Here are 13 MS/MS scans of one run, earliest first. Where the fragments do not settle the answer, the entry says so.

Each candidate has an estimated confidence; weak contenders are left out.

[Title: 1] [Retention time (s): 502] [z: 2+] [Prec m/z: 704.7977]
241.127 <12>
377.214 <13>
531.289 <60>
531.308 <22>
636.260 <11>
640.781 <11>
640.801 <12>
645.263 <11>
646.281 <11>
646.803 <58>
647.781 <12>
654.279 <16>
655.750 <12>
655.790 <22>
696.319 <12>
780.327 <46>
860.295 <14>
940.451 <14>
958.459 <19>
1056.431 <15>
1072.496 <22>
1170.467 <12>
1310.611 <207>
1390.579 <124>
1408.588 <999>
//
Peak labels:
| m/z | ion |
|---|---|
| 377.214 | y3 |
| 531.289 | y5 |
| 1056.431 | y10 |
| 1170.467 | y11 |
| 636.260 | y12^2 |
| 645.263 | b12^2 |
| 958.459 | y10-H3PO4 |
| 1072.496 | y11-H3PO4 |
| 780.327 | b8-H3PO4 |
| 860.295 | b8-H2O |
Assignment: HTNPSSSS(ph)PGTRT
Match probability: 50%
Other candidates: HTNPSS(ph)SSPGTRT (15%); HTNPS(ph)SSSPGTRT (10%); HTNPSSS(ph)SPGTRT (10%)
Precursor neutral mass: 1407.581 Da

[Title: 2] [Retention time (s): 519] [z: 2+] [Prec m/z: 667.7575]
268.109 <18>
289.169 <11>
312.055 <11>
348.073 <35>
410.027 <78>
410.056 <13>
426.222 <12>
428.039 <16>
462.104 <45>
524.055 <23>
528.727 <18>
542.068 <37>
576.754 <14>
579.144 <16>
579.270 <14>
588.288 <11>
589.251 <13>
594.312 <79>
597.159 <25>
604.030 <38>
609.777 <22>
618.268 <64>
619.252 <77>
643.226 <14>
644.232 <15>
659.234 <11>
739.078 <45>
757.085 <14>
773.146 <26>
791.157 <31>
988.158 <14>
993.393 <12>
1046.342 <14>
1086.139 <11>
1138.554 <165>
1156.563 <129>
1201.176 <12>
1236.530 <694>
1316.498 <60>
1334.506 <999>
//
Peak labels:
| m/z | ion |
|---|---|
| 426.222 | y3 |
| 594.312 | y5 |
| 1046.342 | b8 |
| 993.393 | y8-H3PO4 |
| 643.226 | b5-H3PO4 |
| 659.234 | parent-NH3^2 |
| 1334.506 | parent |
Assignment: SRSY(ph)S(ph)PAHNR
Match probability: 55%
Other candidates: SRS(ph)Y(ph)SPAHNR (10%); S(ph)RSY(ph)SPAHNR (10%); S(ph)RSYS(ph)PAHNR (10%); another sequence or form (15%)
Precursor neutral mass: 1333.500 Da

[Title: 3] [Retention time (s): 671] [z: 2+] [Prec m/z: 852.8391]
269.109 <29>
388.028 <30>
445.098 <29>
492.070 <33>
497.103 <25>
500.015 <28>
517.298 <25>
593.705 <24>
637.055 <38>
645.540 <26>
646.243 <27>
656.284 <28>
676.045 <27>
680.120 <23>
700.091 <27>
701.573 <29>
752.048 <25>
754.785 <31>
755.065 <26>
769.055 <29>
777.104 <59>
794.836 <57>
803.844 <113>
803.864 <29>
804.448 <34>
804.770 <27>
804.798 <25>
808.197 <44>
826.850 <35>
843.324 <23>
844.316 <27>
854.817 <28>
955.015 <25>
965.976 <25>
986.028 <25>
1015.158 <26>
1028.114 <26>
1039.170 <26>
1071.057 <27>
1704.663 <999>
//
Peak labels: none
Assignment: no reliable match
Precursor neutral mass: 1703.664 Da

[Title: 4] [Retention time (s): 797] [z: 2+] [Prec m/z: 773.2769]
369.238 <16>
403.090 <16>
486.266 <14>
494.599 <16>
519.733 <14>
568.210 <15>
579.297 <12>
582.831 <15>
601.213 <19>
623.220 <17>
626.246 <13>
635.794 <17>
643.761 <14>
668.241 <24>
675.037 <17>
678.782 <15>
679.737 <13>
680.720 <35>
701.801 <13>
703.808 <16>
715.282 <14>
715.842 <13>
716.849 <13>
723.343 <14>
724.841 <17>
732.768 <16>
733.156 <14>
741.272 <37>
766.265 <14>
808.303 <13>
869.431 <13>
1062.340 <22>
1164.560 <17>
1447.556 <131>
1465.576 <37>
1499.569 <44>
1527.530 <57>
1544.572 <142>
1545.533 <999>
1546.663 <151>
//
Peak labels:
| m/z | ion |
|---|---|
| 1062.340 | y8 |
| 486.266 | y4-CH4SO |
| 668.241 | b6-H3PO4 |
| 741.272 | parent-CH4SO^2 |
| 1545.533 | parent |
Assignment: VSC(cam)HDS(ph)DDDIM(ox)R
Match probability: 60%
Other candidates: another sequence or form (40%)
Precursor neutral mass: 1544.539 Da

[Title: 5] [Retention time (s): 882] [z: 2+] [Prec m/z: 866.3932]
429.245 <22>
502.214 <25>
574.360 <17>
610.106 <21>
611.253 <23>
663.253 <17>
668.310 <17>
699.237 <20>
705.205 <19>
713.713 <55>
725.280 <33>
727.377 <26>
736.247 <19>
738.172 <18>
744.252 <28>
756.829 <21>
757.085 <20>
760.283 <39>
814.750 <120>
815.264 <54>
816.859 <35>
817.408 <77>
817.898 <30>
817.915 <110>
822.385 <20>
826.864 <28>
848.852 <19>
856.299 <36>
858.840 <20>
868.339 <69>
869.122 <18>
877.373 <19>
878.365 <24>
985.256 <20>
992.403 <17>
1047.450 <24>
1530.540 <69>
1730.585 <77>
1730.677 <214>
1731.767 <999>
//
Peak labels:
| m/z | ion |
|---|---|
| 429.245 | y4 |
| 1047.450 | y10 |
| 668.310 | b6-NH3 |
| 822.385 | b8-NH3 |
| 817.408 | parent-H3PO4^2 |
| 1731.767 | parent |
| 817.915 | parent-H3PO4^2 iso1 |
Assignment: RVNDAEPGS(ph)PEAPQGK
Match probability: 60%
Other candidates: another sequence or form (40%)
Precursor neutral mass: 1730.772 Da

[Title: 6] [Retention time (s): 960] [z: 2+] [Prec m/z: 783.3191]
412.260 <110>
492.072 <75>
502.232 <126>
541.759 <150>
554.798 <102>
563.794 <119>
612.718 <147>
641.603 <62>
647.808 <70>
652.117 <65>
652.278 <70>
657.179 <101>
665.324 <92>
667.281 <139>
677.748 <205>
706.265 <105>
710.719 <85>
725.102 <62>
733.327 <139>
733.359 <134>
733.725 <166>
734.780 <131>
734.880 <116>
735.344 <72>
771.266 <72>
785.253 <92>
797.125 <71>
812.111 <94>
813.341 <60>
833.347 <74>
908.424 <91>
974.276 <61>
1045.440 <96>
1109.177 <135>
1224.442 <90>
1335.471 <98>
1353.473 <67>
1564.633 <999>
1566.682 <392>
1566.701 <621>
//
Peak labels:
| m/z | ion |
|---|---|
| 1224.442 | y10 |
| 612.718 | y10^2 |
| 1353.473 | y11 |
| 502.232 | b4 |
| 1335.471 | y11-H2O |
Assignment: VIEC(cam)SY(ph)TSADGQR
Match probability: 65%
Other candidates: VIEC(cam)SYTS(ph)ADGQR (10%); VIEC(cam)SYT(ph)SADGQR (5%); VIEC(cam)S(ph)YTSADGQR (5%)
Precursor neutral mass: 1564.624 Da

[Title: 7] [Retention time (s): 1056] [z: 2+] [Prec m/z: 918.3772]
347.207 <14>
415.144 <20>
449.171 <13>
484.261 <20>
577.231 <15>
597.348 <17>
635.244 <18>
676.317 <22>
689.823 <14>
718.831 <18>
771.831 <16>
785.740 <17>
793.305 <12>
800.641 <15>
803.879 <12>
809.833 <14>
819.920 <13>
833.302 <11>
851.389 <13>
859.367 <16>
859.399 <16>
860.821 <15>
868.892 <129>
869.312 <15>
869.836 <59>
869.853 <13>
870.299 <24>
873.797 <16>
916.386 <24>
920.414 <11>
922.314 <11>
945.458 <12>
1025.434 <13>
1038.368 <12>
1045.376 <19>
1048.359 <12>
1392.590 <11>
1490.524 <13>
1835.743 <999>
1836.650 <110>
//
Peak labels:
| m/z | ion |
|---|---|
| 347.207 | y3 |
| 484.261 | y4 |
| 597.348 | y5 |
| 851.389 | y7 |
| 1025.434 | y9 |
| 920.414 | y8-H2O |
| 577.231 | b6-H2O |
| 793.305 | b8-H2O |
| 1835.743 | parent |
Assignment: AGYSTDESSSSS(ph)LHATR
Match probability: 40%
Other candidates: AGYSTDESSSS(ph)SLHATR (35%); AGYSTDESSS(ph)SSLHATR (10%); another sequence or form (15%)
Precursor neutral mass: 1834.740 Da

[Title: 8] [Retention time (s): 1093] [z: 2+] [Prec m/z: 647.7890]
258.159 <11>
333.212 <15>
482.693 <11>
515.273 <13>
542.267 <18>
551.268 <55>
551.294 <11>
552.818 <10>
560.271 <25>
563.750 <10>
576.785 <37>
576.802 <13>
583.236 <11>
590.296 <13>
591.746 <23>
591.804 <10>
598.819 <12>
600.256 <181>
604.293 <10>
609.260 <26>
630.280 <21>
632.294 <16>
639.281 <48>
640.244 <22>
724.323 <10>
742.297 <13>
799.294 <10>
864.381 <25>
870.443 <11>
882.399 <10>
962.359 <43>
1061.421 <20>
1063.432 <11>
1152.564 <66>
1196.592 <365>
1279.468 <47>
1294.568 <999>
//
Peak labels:
| m/z | ion |
|---|---|
| 333.212 | y3 |
| 258.159 | b2 |
| 962.359 | b8 |
| 1061.421 | b9 |
| 742.297 | b6-H2O |
| 864.381 | b8-H3PO4 |
| 639.281 | parent-NH3^2 |
| 1294.568 | parent |
Assignment: RTS(ph)FSTSDVSK
Match probability: 35%
Other candidates: RTSFS(ph)TSDVSK (30%); RTSFST(ph)SDVSK (10%); RT(ph)SFSTSDVSK (5%); another sequence or form (20%)
Precursor neutral mass: 1293.563 Da

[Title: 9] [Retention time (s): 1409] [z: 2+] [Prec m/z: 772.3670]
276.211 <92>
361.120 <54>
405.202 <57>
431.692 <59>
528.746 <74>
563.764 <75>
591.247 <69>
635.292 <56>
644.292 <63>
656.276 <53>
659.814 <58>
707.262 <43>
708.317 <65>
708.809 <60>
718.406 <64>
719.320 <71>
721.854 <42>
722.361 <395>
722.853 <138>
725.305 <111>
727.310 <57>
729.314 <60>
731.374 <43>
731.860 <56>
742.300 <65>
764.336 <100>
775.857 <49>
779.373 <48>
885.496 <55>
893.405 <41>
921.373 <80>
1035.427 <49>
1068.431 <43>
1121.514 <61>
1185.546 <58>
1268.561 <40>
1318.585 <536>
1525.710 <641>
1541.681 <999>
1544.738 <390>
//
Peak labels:
| m/z | ion |
|---|---|
| 405.202 | y3 |
| 1068.431 | y8 |
| 1318.585 | y10 |
| 708.317 | y11^2 |
| 719.320 | b5 |
| 1268.561 | b10 |
| 1121.514 | b9-H2O |
Assignment: KPHIY(ph)YGSLEEK
Match probability: 95%
Theoretical neutral mass: 1542.7120 Da | Precursor neutral mass: 1542.719 Da

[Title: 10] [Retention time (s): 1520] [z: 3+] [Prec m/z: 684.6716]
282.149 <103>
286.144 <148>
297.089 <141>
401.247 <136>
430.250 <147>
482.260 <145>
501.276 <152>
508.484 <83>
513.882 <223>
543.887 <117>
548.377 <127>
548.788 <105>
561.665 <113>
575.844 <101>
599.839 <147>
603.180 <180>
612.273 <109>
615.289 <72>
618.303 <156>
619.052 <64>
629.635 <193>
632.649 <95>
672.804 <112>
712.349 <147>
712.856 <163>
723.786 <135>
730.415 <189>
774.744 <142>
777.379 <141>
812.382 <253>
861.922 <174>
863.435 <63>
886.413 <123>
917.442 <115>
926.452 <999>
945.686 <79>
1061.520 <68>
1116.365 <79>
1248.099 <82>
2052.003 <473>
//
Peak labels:
| m/z | ion |
|---|---|
| 730.415 | y7 |
| 712.349 | y13^2 |
| 812.382 | y15^2 |
| 861.922 | y16^2 |
| 926.452 | y17^2 |
| 886.413 | b9 |
| 401.247 | y4-NH3 |
| 917.442 | y17-H2O^2 |
| 482.260 | b5-H2O |
| 2052.003 | parent |
| 712.856 | y13^2 iso1 |
Assignment: TVEVAEGEAVRT(ph)PQSVTAK
Match probability: 80%
Other candidates: TVEVAEGEAVRTPQS(ph)VTAK (5%); another sequence or form (15%)
Precursor neutral mass: 2050.993 Da

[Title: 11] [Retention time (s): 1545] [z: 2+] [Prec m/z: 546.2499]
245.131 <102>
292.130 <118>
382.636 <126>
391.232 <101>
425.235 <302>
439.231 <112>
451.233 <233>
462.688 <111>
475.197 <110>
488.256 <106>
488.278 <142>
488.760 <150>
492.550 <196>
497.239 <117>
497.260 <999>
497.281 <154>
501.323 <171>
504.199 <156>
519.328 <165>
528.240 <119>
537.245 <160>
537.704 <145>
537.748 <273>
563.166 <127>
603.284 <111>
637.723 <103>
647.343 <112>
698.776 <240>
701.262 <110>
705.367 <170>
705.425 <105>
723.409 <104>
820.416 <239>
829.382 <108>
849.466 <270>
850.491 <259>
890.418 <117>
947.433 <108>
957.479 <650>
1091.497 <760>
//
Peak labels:
| m/z | ion |
|---|---|
| 391.232 | y3 |
| 519.328 | y4 |
| 723.409 | y6 |
| 890.418 | y7 |
| 947.433 | y8 |
| 701.262 | b7 |
| 849.466 | y8-H3PO4 |
| 425.235 | y8-H3PO4^2 |
| 475.197 | b6-H3PO4 |
| 603.284 | b7-H3PO4 |
| 497.260 | parent-H3PO4^2 |
| 537.245 | parent-H2O^2 |
Assignment: GSGS(ph)GFKPFK
Match probability: 99%
Theoretical neutral mass: 1090.4849 Da | Precursor neutral mass: 1090.485 Da

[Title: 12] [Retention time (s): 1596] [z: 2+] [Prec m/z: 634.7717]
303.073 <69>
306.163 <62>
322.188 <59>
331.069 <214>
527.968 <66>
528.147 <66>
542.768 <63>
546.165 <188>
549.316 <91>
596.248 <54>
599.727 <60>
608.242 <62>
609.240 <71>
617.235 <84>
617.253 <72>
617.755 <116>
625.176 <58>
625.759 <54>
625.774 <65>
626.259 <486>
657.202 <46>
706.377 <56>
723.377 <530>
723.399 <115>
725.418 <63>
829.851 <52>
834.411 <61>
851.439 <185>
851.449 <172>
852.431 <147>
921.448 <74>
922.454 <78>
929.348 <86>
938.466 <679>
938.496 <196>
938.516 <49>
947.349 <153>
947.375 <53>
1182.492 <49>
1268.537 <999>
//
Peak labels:
| m/z | ion |
|---|---|
| 322.188 | y2 |
| 549.316 | y4 |
| 723.377 | y6 |
| 851.439 | y7 |
| 938.466 | y8 |
| 331.069 | b2 |
| 546.165 | b4 |
| 947.349 | b8 |
| 834.411 | y7-NH3 |
| 921.448 | y8-NH3 |
| 528.147 | b4-H2O |
| 929.348 | b8-H2O |
| 303.073 | a2 |
| 625.759 | parent-H2O^2 |
| 626.259 | parent-NH3^2 |
| 1268.537 | parent |
| 922.454 | y8-NH3 iso1 |
Assignment: SY(ph)SQSSNLFR
Match probability: 99%
Theoretical neutral mass: 1267.5234 Da | Precursor neutral mass: 1267.529 Da

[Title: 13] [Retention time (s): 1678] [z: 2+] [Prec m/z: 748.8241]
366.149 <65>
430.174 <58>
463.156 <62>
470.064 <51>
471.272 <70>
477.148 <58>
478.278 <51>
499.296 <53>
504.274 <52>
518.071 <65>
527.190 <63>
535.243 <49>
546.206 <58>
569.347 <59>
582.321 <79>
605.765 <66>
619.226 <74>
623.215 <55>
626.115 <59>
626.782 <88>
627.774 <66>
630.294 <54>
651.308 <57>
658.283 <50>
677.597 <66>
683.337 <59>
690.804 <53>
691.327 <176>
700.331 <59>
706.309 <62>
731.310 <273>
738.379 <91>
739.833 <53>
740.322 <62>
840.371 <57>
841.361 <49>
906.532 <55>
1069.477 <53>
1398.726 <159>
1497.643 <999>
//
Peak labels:
| m/z | ion |
|---|---|
| 504.274 | y4 |
| 738.379 | y6 |
| 605.765 | y9^2 |
| 739.833 | parent-H2O^2 |
| 740.322 | parent-NH3^2 |
Assignment: QGTQY(ph)TFSSIER
Match probability: 65%
Other candidates: QGTQYT(ph)FSSIER (15%); QGT(ph)QYTFSSIER (15%)
Precursor neutral mass: 1495.634 Da

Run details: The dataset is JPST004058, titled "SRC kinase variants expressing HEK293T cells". This one is from Homo sapiens. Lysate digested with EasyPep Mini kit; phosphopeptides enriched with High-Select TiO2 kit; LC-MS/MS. Recorded for this sample: strain: HEK293T; material: cell lysate; extract: TiO2 phosphopeptide enrichment. Protein digestion was performed with trypsin.